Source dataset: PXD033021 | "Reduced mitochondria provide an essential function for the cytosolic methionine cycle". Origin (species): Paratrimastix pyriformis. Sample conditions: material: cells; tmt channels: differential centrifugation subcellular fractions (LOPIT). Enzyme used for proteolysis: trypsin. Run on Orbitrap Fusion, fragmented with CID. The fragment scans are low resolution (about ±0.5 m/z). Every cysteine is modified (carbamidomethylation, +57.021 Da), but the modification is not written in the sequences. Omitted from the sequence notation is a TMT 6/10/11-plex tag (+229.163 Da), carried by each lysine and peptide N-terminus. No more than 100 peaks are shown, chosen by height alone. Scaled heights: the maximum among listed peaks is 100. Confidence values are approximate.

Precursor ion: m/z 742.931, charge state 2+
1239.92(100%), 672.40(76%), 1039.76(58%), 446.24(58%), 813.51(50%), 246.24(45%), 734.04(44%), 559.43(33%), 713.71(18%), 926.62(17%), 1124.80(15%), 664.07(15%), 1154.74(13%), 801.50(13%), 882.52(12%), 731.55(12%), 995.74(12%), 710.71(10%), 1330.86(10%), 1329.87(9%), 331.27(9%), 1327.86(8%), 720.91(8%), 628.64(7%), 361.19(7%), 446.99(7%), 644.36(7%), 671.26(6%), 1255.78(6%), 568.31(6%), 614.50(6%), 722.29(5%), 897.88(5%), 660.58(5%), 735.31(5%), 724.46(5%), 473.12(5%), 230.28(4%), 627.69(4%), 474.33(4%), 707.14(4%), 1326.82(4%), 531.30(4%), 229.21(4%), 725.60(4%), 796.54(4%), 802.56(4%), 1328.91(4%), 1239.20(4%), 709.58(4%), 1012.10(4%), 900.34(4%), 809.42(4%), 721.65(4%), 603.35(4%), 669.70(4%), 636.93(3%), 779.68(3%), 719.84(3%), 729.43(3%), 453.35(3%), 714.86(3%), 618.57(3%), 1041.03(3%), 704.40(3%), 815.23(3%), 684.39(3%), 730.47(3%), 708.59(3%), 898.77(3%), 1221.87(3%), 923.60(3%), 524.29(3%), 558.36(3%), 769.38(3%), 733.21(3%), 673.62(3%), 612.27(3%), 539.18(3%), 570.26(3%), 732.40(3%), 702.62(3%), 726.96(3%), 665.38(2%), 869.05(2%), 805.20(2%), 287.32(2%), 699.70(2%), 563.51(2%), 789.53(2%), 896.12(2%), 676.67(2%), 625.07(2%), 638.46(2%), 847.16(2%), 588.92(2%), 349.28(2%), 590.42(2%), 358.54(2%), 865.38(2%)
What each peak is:
- y2, 246.24
- y3, 361.19
- y5, 603.35
- y7, 813.51
- y8, 926.62
- y9, 1039.76
- y10, 1154.74
- b1, 331.27
- b2, 446.24
- b3, 559.43
- b4, 672.40
- b6, 882.52
- b7, 995.74
- b8, 1124.80
- b9, 1239.92
- y2-17, 229.21
- y7-17, 796.54
- parent-18^2, 734.04
Call: TN[+0.9840]IIPIIEDAR
P(correct): 99%
Molecular formula: C63[13C]4H114N15[15N]O21
Monoisotopic mass: 1483.8449 Da
Bond coverage: 8 of 10
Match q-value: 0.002
Source protein: rRNA 2'-O-methyltransferase fibrillarin (PAPYR_3237, A0ABQ8UQ75)
Position in protein: 198-208
Protein's organism: Paratrimastix pyriformis
Precursor neutral mass: 1483.847 Da
Stretches of unproven order: P5-I6, A10-R11